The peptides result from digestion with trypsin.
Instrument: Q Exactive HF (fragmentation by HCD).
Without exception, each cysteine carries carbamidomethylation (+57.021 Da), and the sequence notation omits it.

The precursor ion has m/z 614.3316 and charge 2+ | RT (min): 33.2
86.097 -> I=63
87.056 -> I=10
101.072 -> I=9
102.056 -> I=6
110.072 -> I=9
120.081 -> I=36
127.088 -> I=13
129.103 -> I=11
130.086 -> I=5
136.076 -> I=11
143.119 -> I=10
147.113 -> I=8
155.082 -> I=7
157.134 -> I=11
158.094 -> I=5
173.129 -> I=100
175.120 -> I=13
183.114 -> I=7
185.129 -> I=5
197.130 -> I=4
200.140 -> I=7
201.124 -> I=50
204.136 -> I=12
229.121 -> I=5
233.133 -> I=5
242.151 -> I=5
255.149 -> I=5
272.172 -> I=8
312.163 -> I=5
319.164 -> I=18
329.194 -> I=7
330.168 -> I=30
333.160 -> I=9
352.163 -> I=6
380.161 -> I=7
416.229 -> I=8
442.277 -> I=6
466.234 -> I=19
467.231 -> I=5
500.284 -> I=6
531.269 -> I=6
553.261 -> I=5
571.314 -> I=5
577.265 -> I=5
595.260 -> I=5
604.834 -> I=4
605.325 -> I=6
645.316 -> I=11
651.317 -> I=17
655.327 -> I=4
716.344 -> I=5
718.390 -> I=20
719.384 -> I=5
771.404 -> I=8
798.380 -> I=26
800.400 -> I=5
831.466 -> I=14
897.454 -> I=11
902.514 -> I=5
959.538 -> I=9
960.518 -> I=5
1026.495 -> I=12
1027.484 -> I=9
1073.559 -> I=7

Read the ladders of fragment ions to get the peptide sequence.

The precursor m/z of 614.3316 at charge 2+ translates to a neutral mass of 1226.649 Da.

y series (read from the C-terminus; start 19.018, water plus a proton):
y1 175.120: +156.102 = R
y2 272.172: +97.052 = P
y3 329.194: +57.022 = G
y4 442.277: +113.083 = L/I
y5 571.314: +129.037 = E
y6 718.390: +147.076 = F
y7 831.466: +113.076 = L/I
y8 902.514: +71.048 = A
y9 959.538: +57.024 = G
From the final y ion to the full peptide (MH+): 268.12 = a gap consistent with H + M

Together the steps give (268.12 Da)GALFELGPR, with each open stretch written as its mass. Leu and Ile weigh the same, so both are written L.

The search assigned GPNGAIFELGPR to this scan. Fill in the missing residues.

Gap 268.12 -> GPN (268.117)
Whole peptide: calculated 1226.641 Da, measured 1226.649.

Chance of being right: 0.99
Marked peaks:
* 86.097 = imm(L/I)
* 87.056 = imm(N)
* 102.056 = imm(E)
* 120.081 = imm(F)
* 127.088 = a2
* 155.082 = b2
* 158.094 = y1-NH3
* 175.120 = y1
* 242.151 = GAI internal
* 255.149 = y2-NH3
* 272.172 = y2
* 312.163 = y3-NH3
* 329.194 = y3
* 380.161 = b5-NH3
* 442.277 = y4
* 571.314 = y5
* 605.325 = precursor-H2O^2+
* 718.390 = y6
* 831.466 = y7
* 902.514 = y8
* 959.538 = y9
* 1073.559 = y10